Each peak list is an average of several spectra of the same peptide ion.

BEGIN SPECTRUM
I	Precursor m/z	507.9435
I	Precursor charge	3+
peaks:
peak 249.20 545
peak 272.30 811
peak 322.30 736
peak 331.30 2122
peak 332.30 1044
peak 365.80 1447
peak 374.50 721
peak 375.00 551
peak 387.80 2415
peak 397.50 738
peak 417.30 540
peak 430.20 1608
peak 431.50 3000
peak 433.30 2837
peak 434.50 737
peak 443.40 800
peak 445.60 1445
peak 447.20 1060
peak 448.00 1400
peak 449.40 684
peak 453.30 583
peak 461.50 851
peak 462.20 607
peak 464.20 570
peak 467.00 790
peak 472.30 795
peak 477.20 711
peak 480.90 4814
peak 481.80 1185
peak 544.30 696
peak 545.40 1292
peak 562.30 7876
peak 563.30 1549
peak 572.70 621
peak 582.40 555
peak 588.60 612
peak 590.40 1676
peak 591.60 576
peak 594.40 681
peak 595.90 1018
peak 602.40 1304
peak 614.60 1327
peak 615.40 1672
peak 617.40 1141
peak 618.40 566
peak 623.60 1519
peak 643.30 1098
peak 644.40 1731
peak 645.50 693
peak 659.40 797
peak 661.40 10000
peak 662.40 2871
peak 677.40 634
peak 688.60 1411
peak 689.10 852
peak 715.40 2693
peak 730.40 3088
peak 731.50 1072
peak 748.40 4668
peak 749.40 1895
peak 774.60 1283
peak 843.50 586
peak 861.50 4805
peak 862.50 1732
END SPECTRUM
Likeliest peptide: YIEALSAIVETGQK
Match probability: 99%
PTMs: none; Calculated mass: 1520.8086 Da; Intensity explained: 70%; From protein: Isoaspartyl peptidase (iaaA, P37595); Residues: 28-41; Species: Escherichia coli; Order taken from the database: Y1-I2, E3-A4, G12-Q13
Explained peaks:
- 249.20: a2
- 331.30: y6²⁺
- 365.80: b7-H2O²⁺
- 387.80: y7²⁺
- 431.50: b8²⁺
- 433.30: y4
- 467.00: y9²⁺
- 477.20: b4
- 480.90: b9²⁺
- 544.30: y5-H2O
- 545.40: b10²⁺
- 562.30: y5
- 563.30: y5 isotope
- 590.40: b5
- 591.60: b5 isotope
- 595.90: b11²⁺
- 623.60: y12²⁺
- 644.40: y6-NH3
- 645.50: y6-NH3 isotope
- 659.40: b6-H2O
- 661.40: y6
- 662.40: y6 isotope
- 677.40: b6
- 688.60: b13²⁺
- 730.40: b7-H2O
- 731.50: b7-H2O isotope
- 748.40: b7
- 749.40: b7 isotope
- 774.60: y7
- 843.50: b8-H2O
- 861.50: b8
- 862.50: b8 isotope

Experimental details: The analysed material came from Escherichia coli. Fragmented by CID. Fragments were measured at unit resolution, so match them within 0.5 m/z.